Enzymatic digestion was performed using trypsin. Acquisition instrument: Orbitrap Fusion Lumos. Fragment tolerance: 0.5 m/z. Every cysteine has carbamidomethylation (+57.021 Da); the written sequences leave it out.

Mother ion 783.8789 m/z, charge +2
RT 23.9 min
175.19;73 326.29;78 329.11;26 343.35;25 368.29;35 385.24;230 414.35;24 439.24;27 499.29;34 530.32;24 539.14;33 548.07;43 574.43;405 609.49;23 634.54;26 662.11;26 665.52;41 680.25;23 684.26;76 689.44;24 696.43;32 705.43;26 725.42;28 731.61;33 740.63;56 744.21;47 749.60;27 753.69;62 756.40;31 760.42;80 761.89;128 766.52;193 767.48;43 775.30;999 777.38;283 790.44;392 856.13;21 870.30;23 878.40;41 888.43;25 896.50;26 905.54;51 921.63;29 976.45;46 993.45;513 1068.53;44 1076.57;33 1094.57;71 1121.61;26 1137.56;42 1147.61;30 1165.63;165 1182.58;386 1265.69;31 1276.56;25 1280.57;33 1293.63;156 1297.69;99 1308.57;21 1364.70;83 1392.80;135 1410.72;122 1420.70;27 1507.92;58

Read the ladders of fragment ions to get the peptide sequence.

Neutral precursor mass: 1565.743 Da, from m/z 783.8789 at charge 2+.

y ions in order from the C-terminus, measured from water plus a proton (19.018):
y1 175.19: +156.17 = R
y? 574.43: +399.24 = residues not identified by this step
y? 689.44: +115.01 = D
y? 790.44: +101.00 = T
y? 905.54: +115.10 = D
y? 1068.53: +162.99 = Y
y? 1182.58: +114.05 = N
y? 1297.69: +115.11 = D
y? 1410.72: +113.03 = L/I
Step from the final y ion to the whole peptide (MH+): 156.03 = R

The b ions, taken from the N-terminus, build up from a proton (1.007):
b? 385.24: +384.23 = residues not identified by this step
b? 499.29: +114.05 = N
b? 777.38: +278.09 = a gap that fits D + Y, or F + M, or M + M(+15.99) (order open)
b? 878.40: +101.02 = T
b? 993.45: +115.05 = D
b? 1094.57: +101.12 = T
b? 1165.63: +71.06 = A
b? 1293.63: +128.00 = K/Q
b? 1392.80: +99.17 = V
Last b ion to whole peptide (MH+, less water): 155.94 = R

The peptide matched here is RLDNYDTDTAQVR; its mass is calculated as 1565.743 Da. The mass differences alone cannot distinguish L from I or K from Q.

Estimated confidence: 0.99
Fragment ions: [(175.19, "y1"), (368.29, "b3-NH3"), (385.24, "b3"), (499.29, "b4"), (574.43, "y5"), (634.54, "a5"), (689.44, "y6"), (760.42, "b6-NH3"), (775.30, "precursor-H2O^2+"), (777.38, "b6"), (790.44, "y7"), (878.40, "b7"), (888.43, "y8-NH3"), (905.54, "y8"), (976.45, "b8-NH3"), (993.45, "b8"), (1068.53, "y9"), (1076.57, "b9-H2O"), (1094.57, "b9"), (1137.56, "a10"), (1147.61, "b10-H2O"), (1165.63, "b10"), (1182.58, "y10"), (1265.69, "a11"), (1276.56, "b11-NH3"), (1280.57, "y11-NH3"), (1293.63, "b11"), (1297.69, "y11"), (1364.70, "a12"), (1392.80, "b12"), (1410.72, "y12")]